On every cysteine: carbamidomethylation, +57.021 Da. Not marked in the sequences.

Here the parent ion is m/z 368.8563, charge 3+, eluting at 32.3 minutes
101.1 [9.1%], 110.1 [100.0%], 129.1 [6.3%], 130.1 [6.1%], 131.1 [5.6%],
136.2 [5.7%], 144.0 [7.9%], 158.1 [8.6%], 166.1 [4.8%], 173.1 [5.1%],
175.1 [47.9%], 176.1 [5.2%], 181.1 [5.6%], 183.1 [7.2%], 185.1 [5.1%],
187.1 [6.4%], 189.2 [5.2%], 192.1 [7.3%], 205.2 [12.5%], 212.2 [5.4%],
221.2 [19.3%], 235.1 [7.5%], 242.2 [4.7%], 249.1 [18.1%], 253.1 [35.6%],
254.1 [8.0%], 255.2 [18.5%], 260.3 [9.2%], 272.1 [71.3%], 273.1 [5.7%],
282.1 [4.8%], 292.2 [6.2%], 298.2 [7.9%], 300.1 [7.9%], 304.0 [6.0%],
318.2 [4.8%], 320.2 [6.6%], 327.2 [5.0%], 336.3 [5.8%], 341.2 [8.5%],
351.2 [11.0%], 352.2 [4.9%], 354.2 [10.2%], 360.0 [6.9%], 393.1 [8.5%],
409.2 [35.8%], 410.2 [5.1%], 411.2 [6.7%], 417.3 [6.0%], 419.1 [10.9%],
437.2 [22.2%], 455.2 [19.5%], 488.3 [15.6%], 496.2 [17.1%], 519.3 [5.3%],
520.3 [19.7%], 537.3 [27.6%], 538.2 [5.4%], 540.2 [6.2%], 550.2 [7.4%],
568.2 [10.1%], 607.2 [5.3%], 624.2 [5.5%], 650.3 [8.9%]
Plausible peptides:
#1 HDTTLQHPR	high, 99%
Modifications: none
Elemental formula: C46H73N17O15
Calculated mass: 1103.5472 Da
Precursor mass error: -0.1 ppm
Intensity explained: 57%
Bonds covered: 7 of 8
Neutral mass: 1103.547 Da
Assignments:
mz,ion
110.1,imm. H
272.1,y2
175.1,y1
409.2,y3
253.1,b2
537.3,y4
437.2,b4-H2O
520.3,y4-NH3
455.2,b4
255.2,y2-NH3
205.2,y3 2+
354.2,b3
568.2,b5
650.3,y5
158.1,y1-NH3
538.2,y4 isotope
410.2,y3 isotope

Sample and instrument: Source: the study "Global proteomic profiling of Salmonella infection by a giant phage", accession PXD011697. Species of origin: Salmonella phage SPN3US. Conditions of this sample: material: cells; medium: M9CA medium with glucose. The proteins had been digested by trypsin. Mass spectrometer: Orbitrap Fusion Lumos. The fragment scans are low resolution (about ±0.5 m/z).